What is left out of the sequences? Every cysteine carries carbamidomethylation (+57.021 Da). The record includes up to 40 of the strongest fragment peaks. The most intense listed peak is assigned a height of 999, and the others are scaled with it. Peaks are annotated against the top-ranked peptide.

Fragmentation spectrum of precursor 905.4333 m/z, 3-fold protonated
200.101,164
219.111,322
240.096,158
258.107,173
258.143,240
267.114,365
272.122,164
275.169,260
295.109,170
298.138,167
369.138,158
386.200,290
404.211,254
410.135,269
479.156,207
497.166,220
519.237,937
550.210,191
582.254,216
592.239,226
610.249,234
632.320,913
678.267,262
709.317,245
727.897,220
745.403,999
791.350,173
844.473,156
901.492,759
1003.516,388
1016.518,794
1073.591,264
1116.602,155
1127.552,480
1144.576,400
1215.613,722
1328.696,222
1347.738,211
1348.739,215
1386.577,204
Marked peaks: 275.17 -> y2, 404.21 -> y3, 519.24 -> y4, 632.32 -> y5, 745.40 -> y6, 844.47 -> y7, 901.49 -> y8, 1016.52 -> y9, 1144.58 -> y10, 1215.61 -> y11, 1328.70 -> y12, 295.11 -> b2, 410.14 -> b3, 497.17 -> b4, 610.25 -> b5, 709.32 -> b6, 1386.58 -> b12, 258.14 -> y2-NH3, 386.20 -> y3-H2O, 1127.55 -> y10-NH3, 479.16 -> b4-H2O, 592.24 -> b5-H2O, 267.11 -> a2, 582.25 -> a5, 200.10 -> int(AQ), 240.10 -> int(EQ-H2O), 258.11 -> int(EQ), 272.12 -> int(DGV)
Rank 1: YMDSIVSGFEEQLAQDGVIIDEQK
Match probability: 99%
Molecular formula: C118H184N28O43S; Mass error: -0.4 ppm; Intensity explained: 79%; Protein's organism: Sparus aurata; Neutral mass: 2713.278 Da; Order taken from the database: Y1-M2, S7-Q12, Q23-K24

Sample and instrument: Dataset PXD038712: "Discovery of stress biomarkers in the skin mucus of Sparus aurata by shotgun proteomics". This one is from Sparus aurata. Sample details: material: skin mucus; treatment: hypoxia. Enzyme: trypsin. The data come from Q Exactive.